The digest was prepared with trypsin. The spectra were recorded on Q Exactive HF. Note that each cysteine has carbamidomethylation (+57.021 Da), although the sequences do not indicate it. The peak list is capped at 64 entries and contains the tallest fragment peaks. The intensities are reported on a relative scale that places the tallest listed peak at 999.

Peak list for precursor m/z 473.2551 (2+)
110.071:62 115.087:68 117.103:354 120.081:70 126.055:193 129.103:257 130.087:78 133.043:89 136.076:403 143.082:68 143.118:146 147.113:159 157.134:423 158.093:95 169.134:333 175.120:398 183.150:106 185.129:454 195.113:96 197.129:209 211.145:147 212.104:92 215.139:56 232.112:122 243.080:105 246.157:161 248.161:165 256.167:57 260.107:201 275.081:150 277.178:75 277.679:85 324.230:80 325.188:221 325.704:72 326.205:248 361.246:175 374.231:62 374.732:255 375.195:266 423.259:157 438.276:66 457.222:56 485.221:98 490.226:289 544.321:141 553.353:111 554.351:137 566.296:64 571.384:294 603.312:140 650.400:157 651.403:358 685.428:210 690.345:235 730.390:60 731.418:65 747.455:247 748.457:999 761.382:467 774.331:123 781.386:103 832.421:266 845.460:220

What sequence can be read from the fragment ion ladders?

Converting the precursor at m/z 473.2551 (2+) to neutral mass gives 944.496 Da.

y series (read from the C-terminus; start 19.018, water plus a proton):
y1 175.120: +156.102 = R
y2 246.157: +71.037 = A
y4 490.226: +244.069 = a mass that would fit D + E, or M(+15.99) + P
y5 603.312: +113.086 = L/I
y6 690.345: +87.033 = S
y7 761.382: +71.037 = A
y8 832.421: +71.039 = A
Remainder from the last y ion to MH+: 113.08 = L/I

b-ion ladder, read starting at the N-terminus, from a single proton (1.007):
b2 185.129: +184.122 = a mass that would fit A + L/I
b3 256.167: +71.038 = A

Together the steps give LAASL{244.069}AR, with each open stretch written as its mass. L stands for leucine or isoleucine, which have the same mass.

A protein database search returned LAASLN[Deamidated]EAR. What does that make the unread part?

N[Deamidated]E weighs 244.070, for the gap of 244.069.
Whole peptide: calculated 944.493 Da, measured 944.496.

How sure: 0.99
Labelled peaks: 761.38 y7, 185.13 b2, 157.13 a2, 175.12 y1, 490.23 y4, 832.42 y8, 690.35 y6, 325.19 b4-H2O, 246.16 y2, 603.31 y5, 158.09 y1-NH3, 438.28 b5-H2O, 256.17 b3